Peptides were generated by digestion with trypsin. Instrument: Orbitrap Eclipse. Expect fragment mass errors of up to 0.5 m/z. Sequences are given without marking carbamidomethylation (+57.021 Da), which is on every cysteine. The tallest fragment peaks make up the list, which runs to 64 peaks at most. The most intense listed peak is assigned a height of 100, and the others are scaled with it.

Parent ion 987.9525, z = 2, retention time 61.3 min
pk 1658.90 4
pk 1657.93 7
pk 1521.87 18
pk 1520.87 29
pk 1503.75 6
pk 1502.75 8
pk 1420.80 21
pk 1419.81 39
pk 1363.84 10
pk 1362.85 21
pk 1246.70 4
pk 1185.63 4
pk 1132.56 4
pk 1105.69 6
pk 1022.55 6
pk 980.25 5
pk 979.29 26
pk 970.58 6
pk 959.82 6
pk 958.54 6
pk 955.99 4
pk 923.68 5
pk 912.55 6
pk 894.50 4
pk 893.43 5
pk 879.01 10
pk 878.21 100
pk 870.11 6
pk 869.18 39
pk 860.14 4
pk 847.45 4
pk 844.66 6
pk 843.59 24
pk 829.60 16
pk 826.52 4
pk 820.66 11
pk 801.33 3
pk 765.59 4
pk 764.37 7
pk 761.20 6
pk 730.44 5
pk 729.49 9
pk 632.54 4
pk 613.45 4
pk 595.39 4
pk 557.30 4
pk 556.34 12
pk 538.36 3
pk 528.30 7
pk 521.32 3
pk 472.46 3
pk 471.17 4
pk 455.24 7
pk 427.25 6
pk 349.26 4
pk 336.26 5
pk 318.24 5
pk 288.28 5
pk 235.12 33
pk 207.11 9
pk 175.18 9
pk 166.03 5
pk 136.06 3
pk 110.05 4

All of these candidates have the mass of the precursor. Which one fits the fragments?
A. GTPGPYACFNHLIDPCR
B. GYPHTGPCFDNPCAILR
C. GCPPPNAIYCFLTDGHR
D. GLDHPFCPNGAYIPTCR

B, peptide GYPHTGPCFDNPCAILR.

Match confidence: very strong
Marked peaks:
y15 2+	878.21
y15-H2O 2+	869.18
y12	1419.81
y13	1520.87
precursor-H2O 2+	979.29
y7	843.59
y11	1362.85
y12 isotope	1420.80
y13 isotope	1521.87
y14 2+	829.60
b5	556.34
y14-H2O 2+	820.66
y11 isotope	1363.84
y6	729.49
y1	175.18
y13-H2O	1502.75
a5	528.30
b4	455.24
y14	1657.93
y13 2+	761.20
a4	427.25
y8	958.54
y9	1105.69
y7 isotope	844.66
y6 isotope	730.44
b3	318.24
y2	288.28
immonium H	110.05
b6	613.45
y7-NH3	826.52
b10	1132.56
b11	1246.70
y5	632.54
b6-H2O	595.39
b5 isotope	557.30
y14 isotope	1658.90
y4	472.46
immonium Y	136.06
b5-H2O	538.36